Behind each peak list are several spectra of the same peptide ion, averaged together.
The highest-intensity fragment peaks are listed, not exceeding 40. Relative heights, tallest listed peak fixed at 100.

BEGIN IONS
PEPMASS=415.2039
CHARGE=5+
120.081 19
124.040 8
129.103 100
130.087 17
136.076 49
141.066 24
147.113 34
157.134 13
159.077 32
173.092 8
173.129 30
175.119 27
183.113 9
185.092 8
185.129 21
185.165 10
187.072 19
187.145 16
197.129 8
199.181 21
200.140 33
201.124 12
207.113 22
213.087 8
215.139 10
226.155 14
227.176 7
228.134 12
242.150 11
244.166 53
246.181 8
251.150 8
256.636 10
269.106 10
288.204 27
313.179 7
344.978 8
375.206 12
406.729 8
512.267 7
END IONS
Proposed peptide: GEAYKKPDHYEEIHMPK, probable, 90%
Modified residues: none
Calculated monoisotopic mass: 2070.9833 Da
Matched intensity: 47%
Source protein: Cytochrome bo(3) ubiquinol oxidase subunit 1 (cyoB, P0ABI8)
Residues the ladder does not order: G1-E2, A3-E12
Annotated peaks: y1-H2O 129.10 | y2 244.17 | immonium Y 136.08 | y1 147.11 | a2 159.08 | b2 187.07 | y1-NH3 130.09 | y2-H2O 226.16 | y3 375.21 | y4++ 256.64 | y4 512.27 | y5++ 313.18

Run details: Taxon: Escherichia coli. Fragmentation by HCD.